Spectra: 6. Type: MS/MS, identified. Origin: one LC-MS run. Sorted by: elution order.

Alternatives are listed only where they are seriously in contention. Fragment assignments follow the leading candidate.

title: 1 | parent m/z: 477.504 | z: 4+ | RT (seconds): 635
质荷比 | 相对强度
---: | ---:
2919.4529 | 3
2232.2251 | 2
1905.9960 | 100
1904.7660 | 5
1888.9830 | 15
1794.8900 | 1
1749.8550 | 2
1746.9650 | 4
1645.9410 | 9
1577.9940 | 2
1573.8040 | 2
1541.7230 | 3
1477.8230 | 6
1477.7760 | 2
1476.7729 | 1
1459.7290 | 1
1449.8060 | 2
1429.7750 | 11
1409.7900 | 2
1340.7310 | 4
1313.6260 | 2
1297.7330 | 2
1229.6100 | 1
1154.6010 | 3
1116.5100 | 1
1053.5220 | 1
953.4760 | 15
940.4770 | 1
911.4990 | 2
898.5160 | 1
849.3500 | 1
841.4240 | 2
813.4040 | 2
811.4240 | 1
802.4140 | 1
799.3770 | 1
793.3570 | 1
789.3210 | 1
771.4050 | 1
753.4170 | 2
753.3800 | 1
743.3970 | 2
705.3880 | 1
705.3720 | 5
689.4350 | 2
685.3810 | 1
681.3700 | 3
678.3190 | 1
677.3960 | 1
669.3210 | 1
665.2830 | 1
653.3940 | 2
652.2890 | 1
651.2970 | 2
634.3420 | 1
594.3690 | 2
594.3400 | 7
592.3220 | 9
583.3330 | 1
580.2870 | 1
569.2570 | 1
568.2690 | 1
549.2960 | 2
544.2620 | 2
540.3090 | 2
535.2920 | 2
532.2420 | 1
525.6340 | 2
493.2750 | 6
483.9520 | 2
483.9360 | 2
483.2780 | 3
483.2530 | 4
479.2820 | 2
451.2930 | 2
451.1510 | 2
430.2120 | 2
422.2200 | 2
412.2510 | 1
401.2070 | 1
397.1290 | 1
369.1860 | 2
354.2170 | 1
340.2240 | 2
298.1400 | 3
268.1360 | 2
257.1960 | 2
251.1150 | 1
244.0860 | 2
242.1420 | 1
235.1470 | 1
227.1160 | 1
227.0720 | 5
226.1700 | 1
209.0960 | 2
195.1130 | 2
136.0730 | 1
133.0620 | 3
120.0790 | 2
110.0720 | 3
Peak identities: 110.0720 immonium H, 133.0620 y1, 136.0730 immonium Y, 244.0860 y2-H2O, 251.1150 b2-NH3, 268.1360 b2, 298.1400 internal PAE, 354.2170 b6(2+), 369.1860 b3, 430.2120 y4, 493.2750 b12(3+), 525.6340 b13(3+), 540.3090 b9-H2O(2+), 544.2620 internal YSRH, 549.2960 b9(2+), 592.3220 b15(3+), 594.3400 b5, 689.4350 b6-H2O, 705.3720 y6-H2O, 793.3570 y7-NH3, 811.4240 y14-H2O(2+), 898.5160 y15(2+), 1313.6260 y11, 1340.7310 b11, 1449.8060 a12, 1477.8230 b12, 1645.9410 b14
Proposed sequence: (pyro)-QRTPKIQVYSRHPAEN (99%)
Modified residues: cyclisation to pyroglutamate on the N-terminus; Calculated mass: 1905.9809 Da; Protein: Beta-2-microglobulin (B2M, P61769); Residues: 22-37

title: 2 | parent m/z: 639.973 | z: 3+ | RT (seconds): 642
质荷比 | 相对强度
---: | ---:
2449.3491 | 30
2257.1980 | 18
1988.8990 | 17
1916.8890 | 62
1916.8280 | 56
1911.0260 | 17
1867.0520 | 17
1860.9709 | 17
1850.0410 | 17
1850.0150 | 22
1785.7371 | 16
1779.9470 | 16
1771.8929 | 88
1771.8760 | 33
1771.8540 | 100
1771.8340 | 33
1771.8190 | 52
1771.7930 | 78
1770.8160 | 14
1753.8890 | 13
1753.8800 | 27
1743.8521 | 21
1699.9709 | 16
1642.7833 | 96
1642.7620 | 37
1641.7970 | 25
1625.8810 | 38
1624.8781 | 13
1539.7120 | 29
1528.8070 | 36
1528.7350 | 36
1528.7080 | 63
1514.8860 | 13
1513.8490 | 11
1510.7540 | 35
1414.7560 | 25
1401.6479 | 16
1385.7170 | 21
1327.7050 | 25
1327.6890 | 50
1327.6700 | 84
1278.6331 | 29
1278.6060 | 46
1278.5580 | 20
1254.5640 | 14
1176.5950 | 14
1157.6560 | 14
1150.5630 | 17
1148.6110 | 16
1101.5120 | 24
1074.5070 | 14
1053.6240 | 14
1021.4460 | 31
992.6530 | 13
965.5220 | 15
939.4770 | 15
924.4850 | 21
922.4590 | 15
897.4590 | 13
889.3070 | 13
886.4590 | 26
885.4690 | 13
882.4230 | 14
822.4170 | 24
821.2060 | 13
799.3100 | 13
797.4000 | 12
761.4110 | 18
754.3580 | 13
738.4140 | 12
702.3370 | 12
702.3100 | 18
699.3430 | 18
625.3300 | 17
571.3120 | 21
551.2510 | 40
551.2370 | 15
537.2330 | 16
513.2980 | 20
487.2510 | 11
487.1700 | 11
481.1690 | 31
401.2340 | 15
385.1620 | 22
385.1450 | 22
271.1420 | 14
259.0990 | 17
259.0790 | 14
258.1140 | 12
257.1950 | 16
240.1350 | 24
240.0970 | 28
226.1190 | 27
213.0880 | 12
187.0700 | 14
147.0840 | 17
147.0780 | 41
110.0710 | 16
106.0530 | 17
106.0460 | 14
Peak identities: 147.0780 y1, 258.1140 y2-H2O, 259.0990 y2-NH3, 487.1700 y4-NH3, 551.2510 b9(2+), 699.3430 b12-NH3(2+), 702.3100 b6, 1101.5120 b9, 1327.6700 b11, 1414.7560 b12, 1510.7540 b13-H2O, 1528.7350 b13, 1642.7833 b14, 1743.8521 a15, 1753.8800 b15-H2O, 1771.7930 y15-H2O, 1771.8340 b15
Proposed sequence: KPVM(ox)DDQRDLISNNEQ (90%)
Modified residues: oxidation on M4; Calculated mass: 1916.8898 Da; Protein: HLA class II histocompatibility antigen gamma chain (CD74, P04233); Residues: 14-29

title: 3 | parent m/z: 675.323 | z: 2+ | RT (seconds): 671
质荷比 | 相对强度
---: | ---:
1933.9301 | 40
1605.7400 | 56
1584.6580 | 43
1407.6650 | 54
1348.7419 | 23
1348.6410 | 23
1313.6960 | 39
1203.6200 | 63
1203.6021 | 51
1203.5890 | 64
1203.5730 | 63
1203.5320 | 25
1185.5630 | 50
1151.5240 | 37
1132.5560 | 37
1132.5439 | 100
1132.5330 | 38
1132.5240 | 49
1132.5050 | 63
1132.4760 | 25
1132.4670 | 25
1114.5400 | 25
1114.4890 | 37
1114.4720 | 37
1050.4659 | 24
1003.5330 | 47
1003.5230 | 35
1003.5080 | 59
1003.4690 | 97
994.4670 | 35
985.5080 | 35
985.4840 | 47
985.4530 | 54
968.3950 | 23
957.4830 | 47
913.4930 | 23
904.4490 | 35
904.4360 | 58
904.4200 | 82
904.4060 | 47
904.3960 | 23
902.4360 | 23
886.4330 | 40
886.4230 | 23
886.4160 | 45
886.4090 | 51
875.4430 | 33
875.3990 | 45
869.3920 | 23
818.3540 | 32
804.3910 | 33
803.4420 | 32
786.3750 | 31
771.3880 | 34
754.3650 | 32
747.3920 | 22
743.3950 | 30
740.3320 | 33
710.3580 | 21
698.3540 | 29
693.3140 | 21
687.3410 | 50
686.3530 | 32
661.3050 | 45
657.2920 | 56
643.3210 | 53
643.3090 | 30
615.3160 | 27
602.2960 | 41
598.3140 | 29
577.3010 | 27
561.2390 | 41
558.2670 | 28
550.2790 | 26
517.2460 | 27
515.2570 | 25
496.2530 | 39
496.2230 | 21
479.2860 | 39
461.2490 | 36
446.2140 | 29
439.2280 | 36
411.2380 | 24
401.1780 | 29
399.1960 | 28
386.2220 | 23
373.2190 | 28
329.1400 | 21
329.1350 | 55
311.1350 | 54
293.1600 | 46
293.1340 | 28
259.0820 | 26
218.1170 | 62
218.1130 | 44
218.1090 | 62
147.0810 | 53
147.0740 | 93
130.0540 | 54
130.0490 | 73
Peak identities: 130.0490 y1-NH3, 147.0740 y1, 218.1130 y2, 311.1350 b3-H2O, 329.1400 b3, 439.2280 b4-H2O, 446.2140 y4, 461.2490 internal QKGF, 496.2530 b5-H2O, 558.2670 b10-NH3(2+), 561.2390 y5, 602.2960 b11(2+), 643.3210 b6-H2O, 661.3050 b6, 771.3880 b7-H2O, 818.3540 y7-H2O, 875.3990 y8-H2O, 886.4090 b8-H2O, 904.4200 b8, 985.4840 b9-H2O, 1003.4690 b9, 1114.5400 b10-H2O, 1132.5240 b10, 1185.5630 b11-H2O, 1203.5730 b11
Proposed sequence: EAQKGFQDVEAQ (90%)
Modified residues: none; Calculated mass: 1348.6259 Da; Protein: Bone marrow stromal antigen 2 (BST2, Q10589); Residues: 76-87

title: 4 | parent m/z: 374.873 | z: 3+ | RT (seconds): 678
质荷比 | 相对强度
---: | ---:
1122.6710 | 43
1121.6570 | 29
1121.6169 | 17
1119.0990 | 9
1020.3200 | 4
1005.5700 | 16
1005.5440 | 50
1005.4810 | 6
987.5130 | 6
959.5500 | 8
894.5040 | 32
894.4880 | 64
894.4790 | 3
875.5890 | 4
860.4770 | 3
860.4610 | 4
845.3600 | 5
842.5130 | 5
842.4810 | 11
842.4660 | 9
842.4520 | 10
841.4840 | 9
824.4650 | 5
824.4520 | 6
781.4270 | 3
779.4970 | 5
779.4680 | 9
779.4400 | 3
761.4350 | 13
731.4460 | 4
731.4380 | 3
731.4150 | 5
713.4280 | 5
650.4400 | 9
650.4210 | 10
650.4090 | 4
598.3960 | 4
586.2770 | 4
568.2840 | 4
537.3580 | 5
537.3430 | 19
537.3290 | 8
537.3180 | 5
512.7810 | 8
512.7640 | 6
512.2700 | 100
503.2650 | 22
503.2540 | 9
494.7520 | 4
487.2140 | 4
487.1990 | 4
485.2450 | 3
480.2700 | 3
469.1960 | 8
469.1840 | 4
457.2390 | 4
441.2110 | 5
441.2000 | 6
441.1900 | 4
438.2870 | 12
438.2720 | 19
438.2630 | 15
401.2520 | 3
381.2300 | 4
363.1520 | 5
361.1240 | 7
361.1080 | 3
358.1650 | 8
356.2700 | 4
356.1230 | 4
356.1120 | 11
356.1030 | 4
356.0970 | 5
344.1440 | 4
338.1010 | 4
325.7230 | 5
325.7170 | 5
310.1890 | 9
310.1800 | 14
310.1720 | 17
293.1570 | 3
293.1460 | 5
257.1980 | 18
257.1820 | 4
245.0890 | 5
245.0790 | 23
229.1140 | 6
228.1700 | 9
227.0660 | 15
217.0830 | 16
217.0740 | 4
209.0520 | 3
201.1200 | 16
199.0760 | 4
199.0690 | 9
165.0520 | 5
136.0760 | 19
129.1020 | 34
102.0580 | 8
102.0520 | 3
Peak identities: 102.0580 immonium E, 136.0760 immonium Y, 201.1200 a2, 229.1140 b2, 293.1460 y2-NH3, 310.1800 y2, 325.7170 y5(2+), 344.1440 b3, 356.2700 internal VKK, 358.1650 internal DEL, 381.2300 y6-H2O(2+), 438.2720 y3, 487.1990 internal EDEL, 503.2650 y8-H2O(2+), 512.2700 y8(2+), 512.7640 y8(2+) M+1, 537.3430 y4, 586.2770 b5, 650.4210 y5, 761.4350 y6-H2O, 779.4680 y6, 894.4880 y7, 1005.5440 y8-H2O
Proposed sequence: VEDELVKKY (95%)
Modified residues: none; Calculated mass: 1121.5968 Da; Protein: Tyrosine-protein kinase BAZ1B (BAZ1B, Q9UIG0); Residues: 274-282

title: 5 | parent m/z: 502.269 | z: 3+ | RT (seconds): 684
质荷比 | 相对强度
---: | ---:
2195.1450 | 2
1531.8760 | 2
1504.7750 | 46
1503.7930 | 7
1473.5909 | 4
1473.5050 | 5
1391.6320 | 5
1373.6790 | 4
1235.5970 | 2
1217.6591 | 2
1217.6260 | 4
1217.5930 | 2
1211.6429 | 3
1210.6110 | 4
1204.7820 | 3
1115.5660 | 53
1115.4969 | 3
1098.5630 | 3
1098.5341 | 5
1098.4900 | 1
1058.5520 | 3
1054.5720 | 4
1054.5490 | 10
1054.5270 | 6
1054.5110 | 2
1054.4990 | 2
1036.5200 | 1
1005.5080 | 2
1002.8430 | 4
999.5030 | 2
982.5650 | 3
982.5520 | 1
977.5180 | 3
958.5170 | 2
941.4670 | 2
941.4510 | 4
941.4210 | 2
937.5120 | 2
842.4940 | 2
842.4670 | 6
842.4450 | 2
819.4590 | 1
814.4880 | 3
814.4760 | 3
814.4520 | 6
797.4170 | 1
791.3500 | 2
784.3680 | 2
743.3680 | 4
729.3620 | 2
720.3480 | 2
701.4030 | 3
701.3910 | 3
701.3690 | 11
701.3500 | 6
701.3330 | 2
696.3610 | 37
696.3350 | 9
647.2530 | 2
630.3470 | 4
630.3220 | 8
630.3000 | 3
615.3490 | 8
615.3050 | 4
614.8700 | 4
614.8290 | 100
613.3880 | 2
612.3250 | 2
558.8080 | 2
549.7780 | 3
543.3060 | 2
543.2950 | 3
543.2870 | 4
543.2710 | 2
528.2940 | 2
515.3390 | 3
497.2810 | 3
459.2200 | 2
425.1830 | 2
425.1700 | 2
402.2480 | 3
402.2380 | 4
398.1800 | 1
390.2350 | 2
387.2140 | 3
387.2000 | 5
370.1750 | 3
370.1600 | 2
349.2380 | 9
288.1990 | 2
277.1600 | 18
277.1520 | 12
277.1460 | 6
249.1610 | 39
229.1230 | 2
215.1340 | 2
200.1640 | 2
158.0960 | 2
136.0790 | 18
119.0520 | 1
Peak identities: 158.0960 y1-NH3, 249.1610 a2, 277.1520 b2, 370.1750 y3-NH3, 387.2000 y3, 390.2350 b3, 543.2870 y5, 549.7780 y11-NH3(2+), 612.3250 y6-H2O, 614.8290 y12(2+), 630.3220 y6, 696.3610 y13(2+), 701.3500 y7, 1058.5520 y10, 1098.5341 y11-NH3, 1115.5660 y11, 1210.6110 y12-H2O, 1211.6429 y12-NH3, 1373.6790 y13-H2O, 1504.7750 precursor
Proposed sequence: IYLGSNRASGVPDR (99%)
Modified residues: none; Calculated mass: 1503.7794 Da; Protein: Immunoglobulin kappa variable 2D-28 (IGKV2D-28, P01615); Residues: 73-86

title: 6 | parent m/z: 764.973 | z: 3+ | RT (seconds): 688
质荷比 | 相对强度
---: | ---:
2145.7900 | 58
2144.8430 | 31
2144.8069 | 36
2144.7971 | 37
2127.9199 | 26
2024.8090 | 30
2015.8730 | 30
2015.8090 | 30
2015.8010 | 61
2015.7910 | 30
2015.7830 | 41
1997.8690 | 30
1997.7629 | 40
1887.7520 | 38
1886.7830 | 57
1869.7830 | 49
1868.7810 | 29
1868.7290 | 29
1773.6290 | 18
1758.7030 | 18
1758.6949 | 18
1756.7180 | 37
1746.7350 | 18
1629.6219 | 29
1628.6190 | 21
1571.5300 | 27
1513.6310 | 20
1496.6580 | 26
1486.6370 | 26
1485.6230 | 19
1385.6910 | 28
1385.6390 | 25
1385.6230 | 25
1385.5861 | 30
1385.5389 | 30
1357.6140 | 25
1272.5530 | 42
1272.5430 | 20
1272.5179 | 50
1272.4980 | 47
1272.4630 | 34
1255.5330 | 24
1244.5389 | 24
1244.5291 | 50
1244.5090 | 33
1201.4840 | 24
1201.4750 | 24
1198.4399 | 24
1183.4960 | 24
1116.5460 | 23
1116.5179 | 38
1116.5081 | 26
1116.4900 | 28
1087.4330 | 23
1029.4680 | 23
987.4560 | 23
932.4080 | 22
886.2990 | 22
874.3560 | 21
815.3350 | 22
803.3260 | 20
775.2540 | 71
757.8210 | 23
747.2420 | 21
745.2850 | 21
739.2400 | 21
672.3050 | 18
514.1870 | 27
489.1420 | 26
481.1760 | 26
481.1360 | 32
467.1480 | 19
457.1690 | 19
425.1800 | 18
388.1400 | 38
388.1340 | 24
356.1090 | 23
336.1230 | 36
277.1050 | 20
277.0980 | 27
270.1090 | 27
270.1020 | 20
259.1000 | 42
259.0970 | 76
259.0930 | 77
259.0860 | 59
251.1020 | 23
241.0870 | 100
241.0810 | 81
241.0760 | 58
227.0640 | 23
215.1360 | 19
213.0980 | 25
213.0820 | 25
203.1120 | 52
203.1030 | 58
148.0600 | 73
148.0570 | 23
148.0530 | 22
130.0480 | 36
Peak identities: 130.0480 y1-H2O, 148.0600 y1, 259.0930 y2-H2O, 270.1090 b3, 277.1050 y2, 388.1340 y3-H2O, 514.1870 b5, 757.8210 b14(2+), 803.3260 y13(2+), 815.3350 b15(2+), 1087.4330 b10, 1201.4750 b11, 1244.5090 a12, 1272.5179 b12, 1357.6140 a13, 1385.5861 b13, 1496.6580 b14-H2O, 1758.7030 b16, 1887.7520 b17, 2145.7900 b19
Proposed sequence: GPDEDSSNRENAIEDEEEEE (99%)
Modified residues: none; Calculated mass: 2291.8786 Da; Protein: Protein disulfide-isomerase A4 (PDIA4, P13667); Residues: 26-45

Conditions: Sample species: Homo sapiens. Sample details: run type: fraction series; strain: IHW09063; material: HLA-homozygous B lymphoblastoid cells; medium: RPMI with 15% fetal bovine serum and sodium pyruvate; extract: HLA-DQ-bound peptides (SPVL3 antibody affinity eluate); fraction: RP-HPLC fraction 17. The peptides went into the measurement without being digested by a protease. Spectra were acquired on TripleTOF 5600.